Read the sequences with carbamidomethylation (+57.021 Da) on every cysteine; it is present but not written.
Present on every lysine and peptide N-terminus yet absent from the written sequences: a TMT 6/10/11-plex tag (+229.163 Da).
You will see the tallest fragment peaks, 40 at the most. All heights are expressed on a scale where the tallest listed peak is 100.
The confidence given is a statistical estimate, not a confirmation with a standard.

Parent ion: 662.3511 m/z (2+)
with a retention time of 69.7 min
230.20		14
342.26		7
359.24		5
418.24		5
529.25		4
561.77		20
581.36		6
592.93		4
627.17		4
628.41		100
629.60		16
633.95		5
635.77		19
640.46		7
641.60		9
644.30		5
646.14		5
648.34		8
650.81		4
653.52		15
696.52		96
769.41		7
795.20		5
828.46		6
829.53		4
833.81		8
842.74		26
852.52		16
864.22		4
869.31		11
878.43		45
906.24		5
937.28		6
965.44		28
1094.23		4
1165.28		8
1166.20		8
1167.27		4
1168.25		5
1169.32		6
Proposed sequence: GMYDVGLPSR
Confidence in the match: 99%
Mods: only the fixed ones | Elemental formula: C55[13C]4H95N14[15N]O17S | Calculated monoisotopic mass: 1322.6856 Da | Precursor mass error: +1.6 ppm | Share of listed intensity explained: 53% | Backbone bonds with an ion: 6 of 9 | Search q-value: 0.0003 | Protein's organism: Homo sapiens
Matched peaks:
| m/z | ion |
|---|---|
| 359.24 | y3 |
| 529.25 | y5 |
| 628.41 | y6 |
| 418.24 | b2 |
| 581.36 | b3 |
| 696.52 | b4 |
| 852.52 | b6 |
| 965.44 | b7 |
| 342.26 | y3-NH3 |
| 653.52 | parent-H2O^2 |
| 629.60 | y6 iso1 |

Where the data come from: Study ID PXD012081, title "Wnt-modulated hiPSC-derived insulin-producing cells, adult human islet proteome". The sample derives from Homo sapiens. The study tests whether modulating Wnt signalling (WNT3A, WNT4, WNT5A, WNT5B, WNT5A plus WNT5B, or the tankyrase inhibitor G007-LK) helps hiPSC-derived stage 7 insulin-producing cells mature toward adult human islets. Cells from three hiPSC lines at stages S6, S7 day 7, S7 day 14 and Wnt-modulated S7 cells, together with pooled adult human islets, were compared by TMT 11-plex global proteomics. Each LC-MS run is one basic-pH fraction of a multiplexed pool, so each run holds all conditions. The proteins were cleaved with trypsin. MS2 spectra: CID, acquired on Orbitrap Fusion. Fragment masses are of low resolution, good to about 0.5 m/z.